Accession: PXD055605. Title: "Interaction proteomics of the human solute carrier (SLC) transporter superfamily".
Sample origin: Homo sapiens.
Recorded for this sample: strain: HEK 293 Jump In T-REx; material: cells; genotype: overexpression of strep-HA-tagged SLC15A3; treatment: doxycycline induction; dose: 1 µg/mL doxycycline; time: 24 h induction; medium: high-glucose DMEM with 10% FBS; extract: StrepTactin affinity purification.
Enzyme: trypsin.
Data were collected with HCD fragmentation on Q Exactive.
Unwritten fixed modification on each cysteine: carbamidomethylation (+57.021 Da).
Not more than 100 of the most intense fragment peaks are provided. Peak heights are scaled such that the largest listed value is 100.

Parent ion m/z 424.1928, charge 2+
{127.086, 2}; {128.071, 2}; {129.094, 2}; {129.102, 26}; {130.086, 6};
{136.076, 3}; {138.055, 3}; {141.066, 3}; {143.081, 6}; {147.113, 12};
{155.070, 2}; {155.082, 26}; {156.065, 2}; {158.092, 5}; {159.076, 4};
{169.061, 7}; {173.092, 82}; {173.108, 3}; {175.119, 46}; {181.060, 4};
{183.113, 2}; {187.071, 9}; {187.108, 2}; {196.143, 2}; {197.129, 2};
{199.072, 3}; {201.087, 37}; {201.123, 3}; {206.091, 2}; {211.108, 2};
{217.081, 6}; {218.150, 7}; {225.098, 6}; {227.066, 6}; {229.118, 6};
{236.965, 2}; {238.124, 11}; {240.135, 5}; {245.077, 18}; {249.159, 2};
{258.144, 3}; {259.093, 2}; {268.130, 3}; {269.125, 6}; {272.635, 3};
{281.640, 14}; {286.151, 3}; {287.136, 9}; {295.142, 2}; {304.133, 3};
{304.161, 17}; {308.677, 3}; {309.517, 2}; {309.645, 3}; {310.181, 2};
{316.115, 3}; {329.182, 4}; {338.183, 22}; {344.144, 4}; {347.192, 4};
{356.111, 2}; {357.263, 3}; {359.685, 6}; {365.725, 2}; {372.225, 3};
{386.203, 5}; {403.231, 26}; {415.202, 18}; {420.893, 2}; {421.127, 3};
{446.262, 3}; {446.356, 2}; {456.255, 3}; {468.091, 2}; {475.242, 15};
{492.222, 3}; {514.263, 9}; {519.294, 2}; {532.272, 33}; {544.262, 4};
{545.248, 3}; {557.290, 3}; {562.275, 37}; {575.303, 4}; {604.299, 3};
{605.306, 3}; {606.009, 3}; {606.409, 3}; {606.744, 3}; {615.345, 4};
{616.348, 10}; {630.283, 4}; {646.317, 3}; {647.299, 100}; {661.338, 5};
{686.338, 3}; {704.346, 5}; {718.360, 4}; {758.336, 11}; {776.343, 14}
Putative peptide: AEDEQQK
ID confidence: 55%
Could also be: EADEQQK (prob. 20%)
These differ by one swap of neighbours.
Neutral mass: 846.371 Da
Peak assignments for the first candidate:
- y1-H2O+, 129.10
- y1-NH3+, 130.09
- y1+, 147.11
- a2+, 173.09
- b2+, 201.09
- int. ED-CO, 217.08
- int. ED-H2O, 227.07
- int. ED, 245.08
- y2-NH3+, 258.14
- b3+, 316.12
- y3-NH3+, 386.20
- y3+, 403.23
- y4-H2O+, 514.26
- y4+, 532.27
- y5+, 647.30
- y6-H2O+, 758.34
- y6+, 776.34